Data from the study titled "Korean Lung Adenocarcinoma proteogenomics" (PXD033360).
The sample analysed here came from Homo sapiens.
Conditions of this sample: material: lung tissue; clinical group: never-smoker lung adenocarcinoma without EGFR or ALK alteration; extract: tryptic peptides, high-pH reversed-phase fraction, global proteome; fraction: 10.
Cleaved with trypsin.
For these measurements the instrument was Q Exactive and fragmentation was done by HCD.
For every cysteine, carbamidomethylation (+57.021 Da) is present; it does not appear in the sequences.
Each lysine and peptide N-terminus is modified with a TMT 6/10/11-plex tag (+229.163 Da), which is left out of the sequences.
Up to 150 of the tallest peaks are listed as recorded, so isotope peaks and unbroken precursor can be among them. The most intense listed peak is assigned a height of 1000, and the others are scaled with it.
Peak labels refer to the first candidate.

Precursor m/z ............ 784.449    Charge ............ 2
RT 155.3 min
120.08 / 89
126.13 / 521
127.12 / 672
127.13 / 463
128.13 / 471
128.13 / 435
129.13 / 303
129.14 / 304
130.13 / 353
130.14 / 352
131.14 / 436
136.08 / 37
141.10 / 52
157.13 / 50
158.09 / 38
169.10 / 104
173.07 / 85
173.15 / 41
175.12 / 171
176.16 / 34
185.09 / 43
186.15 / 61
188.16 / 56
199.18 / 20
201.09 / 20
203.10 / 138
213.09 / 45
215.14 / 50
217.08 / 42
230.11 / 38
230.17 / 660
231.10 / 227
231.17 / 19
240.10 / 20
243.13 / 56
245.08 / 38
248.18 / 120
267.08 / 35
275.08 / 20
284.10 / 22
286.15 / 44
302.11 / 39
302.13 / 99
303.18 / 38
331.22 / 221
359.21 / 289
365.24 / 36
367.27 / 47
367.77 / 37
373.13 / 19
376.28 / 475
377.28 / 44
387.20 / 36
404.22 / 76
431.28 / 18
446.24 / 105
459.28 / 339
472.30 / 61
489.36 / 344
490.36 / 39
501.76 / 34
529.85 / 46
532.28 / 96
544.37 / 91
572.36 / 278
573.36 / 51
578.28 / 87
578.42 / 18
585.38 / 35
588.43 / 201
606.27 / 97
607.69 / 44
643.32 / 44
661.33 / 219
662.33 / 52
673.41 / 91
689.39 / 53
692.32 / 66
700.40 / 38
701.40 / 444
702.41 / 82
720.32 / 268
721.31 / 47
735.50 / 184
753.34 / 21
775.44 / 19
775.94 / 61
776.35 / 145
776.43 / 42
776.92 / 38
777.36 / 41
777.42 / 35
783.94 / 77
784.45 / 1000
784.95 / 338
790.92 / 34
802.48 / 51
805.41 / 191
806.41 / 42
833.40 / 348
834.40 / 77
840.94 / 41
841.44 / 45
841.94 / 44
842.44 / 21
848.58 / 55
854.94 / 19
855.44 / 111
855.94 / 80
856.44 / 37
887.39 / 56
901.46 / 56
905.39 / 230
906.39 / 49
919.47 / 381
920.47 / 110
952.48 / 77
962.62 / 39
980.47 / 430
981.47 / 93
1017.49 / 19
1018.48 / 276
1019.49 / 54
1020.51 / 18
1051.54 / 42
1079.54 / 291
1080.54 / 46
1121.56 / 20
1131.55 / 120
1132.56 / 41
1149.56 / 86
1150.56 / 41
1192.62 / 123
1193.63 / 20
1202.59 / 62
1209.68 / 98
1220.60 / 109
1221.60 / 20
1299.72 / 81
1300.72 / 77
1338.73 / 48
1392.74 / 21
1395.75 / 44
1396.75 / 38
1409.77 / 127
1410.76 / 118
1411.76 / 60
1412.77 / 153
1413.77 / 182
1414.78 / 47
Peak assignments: y1 at 376.28 | y2 at 489.36 | y3 at 588.43 | y4 at 735.50 | y5 at 848.58 | y6 at 962.62 | y8 at 1209.68 | b1 at 359.21 | b2 at 446.24 | b3 at 606.27 | b4 at 720.32 | b5 at 833.40 | b6 at 980.47 | b7 at 1079.54 | b8 at 1192.62 | a1 at 331.22 | a3 at 578.28 | a4 at 692.32 | a5 at 805.41 | a6 at 952.48 | a7 at 1051.54 | precursor-H2O^2 at 775.44 | precursor-NH3^2 at 775.94 | precursor^2 at 784.45 | Imm-F at 120.08 | whole tag at 230.17 | reporter ion at 126.13 | reporter ion at 127.12 | reporter ion at 127.13 | reporter ion at 128.13 | reporter ion at 128.13 | reporter ion at 129.13 | reporter ion at 129.14 | reporter ion at 130.13 | reporter ion at 130.14 | reporter ion at 131.14 | whole tag iso1 at 231.17 | y1 iso1 at 377.28 | y2 iso1 at 490.36 | precursor^2 iso1 at 784.95 | a5 iso1 at 806.41 | b5 iso1 at 834.40 | b6 iso1 at 981.47 | b7 iso1 at 1080.54 | b8 iso1 at 1193.63
Top candidate: ESCNLFVLK 99%
Chemical formula: C65[13C]8H120N14[15N]2O19S; Calculated mass: 1566.8845 Da; Intensity explained: 58%; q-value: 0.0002; Taxon: Homo sapiens; Precursor neutral mass: 1566.883 Da; Order not shown by the fragments: none